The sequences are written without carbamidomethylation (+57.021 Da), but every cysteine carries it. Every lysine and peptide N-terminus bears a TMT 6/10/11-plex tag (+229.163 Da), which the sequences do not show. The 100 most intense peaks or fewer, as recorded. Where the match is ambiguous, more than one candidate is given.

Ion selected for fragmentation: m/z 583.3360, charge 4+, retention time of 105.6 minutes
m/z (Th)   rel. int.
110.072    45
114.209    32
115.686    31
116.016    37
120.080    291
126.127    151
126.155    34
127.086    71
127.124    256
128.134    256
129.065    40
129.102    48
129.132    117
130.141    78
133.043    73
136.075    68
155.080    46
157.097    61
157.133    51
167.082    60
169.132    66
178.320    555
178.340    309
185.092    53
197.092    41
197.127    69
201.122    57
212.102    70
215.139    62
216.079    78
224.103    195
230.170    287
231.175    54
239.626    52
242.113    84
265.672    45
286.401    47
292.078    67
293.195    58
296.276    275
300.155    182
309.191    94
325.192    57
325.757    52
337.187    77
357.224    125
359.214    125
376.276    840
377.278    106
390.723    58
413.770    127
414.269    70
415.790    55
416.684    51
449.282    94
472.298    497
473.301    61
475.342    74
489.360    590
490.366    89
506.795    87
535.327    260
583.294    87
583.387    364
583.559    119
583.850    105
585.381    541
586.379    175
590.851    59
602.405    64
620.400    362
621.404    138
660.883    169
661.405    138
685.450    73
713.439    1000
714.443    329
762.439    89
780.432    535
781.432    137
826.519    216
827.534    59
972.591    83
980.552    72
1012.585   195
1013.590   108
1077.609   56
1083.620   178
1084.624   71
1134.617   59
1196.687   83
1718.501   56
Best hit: ELLQLADALGPSICMLK
Posterior probability: 99%
Mods: only the fixed ones | Elemental formula: C98[13C]8H182N22[15N]2O29S2 | Calculated monoisotopic mass: 2329.3155 Da | Explained intensity: 63% | Protein match: Uridine 5'-monophosphate synthase (UMPS, P11172) | Species: Homo sapiens | Measured neutral mass: 2329.315 Da | Residues the ladder does not order: A6-D7, S12-I13
Assignments: 126.13 = tag reporter | 127.09 = internal-GP-CO | 127.12 = tag reporter | 128.13 = tag reporter | 129.13 = tag reporter | 130.14 = tag reporter | 133.04 = C(cam) immonium | 155.08 = internal-GP | 157.10 = internal-PS-CO | 167.08 = internal-PS-H2O | 185.09 = internal-PS | 201.12 = internal-SI | 224.10 = internal-GPS-H2O | 230.17 = cleaved tag | 231.18 = cleaved tag iso1 | 242.11 = internal-GPS | 292.08 = internal-CM | 300.16 = internal-LAD | 359.21 = b1 | 376.28 = y1 | 377.28 = y1 iso1 | 390.72 = y4^2 | 472.30 = b2 | 473.30 = b2 iso1 | 489.36 = y2 | 490.37 = y2 iso1 | 585.38 = b3 | 586.38 = b3 iso1 | 620.40 = y3 | 621.40 = y3 iso1 | 713.44 = b4 | 714.44 = b4 iso1 | 780.43 = y4 | 781.43 = y4 iso1 | 826.52 = b5 | 980.55 = y6 | 1012.59 = b7 | 1013.59 = b7 iso1 | 1077.61 = y7 | 1083.62 = b8 | 1084.62 = b8 iso1 | 1134.62 = y8 | 1196.69 = b9

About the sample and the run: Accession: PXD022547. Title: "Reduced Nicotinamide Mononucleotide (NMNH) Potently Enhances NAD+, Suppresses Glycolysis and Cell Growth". Species of origin: Homo sapiens. Experimental condition: material: cultured cells. Proteolysis was carried out with trypsin. MS instrument: Orbitrap Fusion Lumos | fragmentation: HCD.